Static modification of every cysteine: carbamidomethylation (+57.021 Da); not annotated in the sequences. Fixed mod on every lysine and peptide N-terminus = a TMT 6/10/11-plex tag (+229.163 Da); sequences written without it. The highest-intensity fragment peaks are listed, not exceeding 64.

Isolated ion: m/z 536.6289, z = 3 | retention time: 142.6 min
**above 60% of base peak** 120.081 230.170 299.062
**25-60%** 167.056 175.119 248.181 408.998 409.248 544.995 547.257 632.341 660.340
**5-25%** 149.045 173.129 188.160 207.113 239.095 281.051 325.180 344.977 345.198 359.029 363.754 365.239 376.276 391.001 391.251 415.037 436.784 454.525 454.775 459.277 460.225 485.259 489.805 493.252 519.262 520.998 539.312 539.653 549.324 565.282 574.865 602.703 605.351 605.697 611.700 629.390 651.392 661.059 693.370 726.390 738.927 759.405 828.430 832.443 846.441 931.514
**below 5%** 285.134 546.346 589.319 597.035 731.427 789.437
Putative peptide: DDSLVSIFGNRR
Confidence in the match: firm
PTMs: only the fixed ones; Formula: C66[13C]4H115N20[15N]O22; Calculated mass: 1606.8630 Da; Precursor mass error: +1.2 ppm; Cleavages seen: 8 of 11; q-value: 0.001; From protein: Peroxiredoxin-5, mitochondrial (PRDX5, P30044); Protein positions: 166-177; Protein's organism: Homo sapiens; Measured neutral mass: 1606.865 Da; Peptide ends: one end was not made by the enzyme; Order taken from the database: F8-R11
Peaks accounted for:
mz,ion
120.081,imm(F)
175.119,y1
230.170,intact tag
325.180,y5(2+)
345.198,b1
460.225,b2
485.259,y4-NH3
519.262,a3
547.257,b3
632.341,y11(2+)
660.340,b4
759.405,b5
828.430,b6-H2O
832.443,y7-NH3
846.441,b6
931.514,y8-NH3

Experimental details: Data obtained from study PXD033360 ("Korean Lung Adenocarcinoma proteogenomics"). The analysed material came from Homo sapiens. Sample details: material: lung tissue; clinical group: never-smoker lung adenocarcinoma without EGFR or ALK alteration; extract: tryptic peptides, high-pH reversed-phase fraction, global proteome; fraction: 4. The digest was prepared with trypsin. Data were collected with HCD fragmentation on Q Exactive.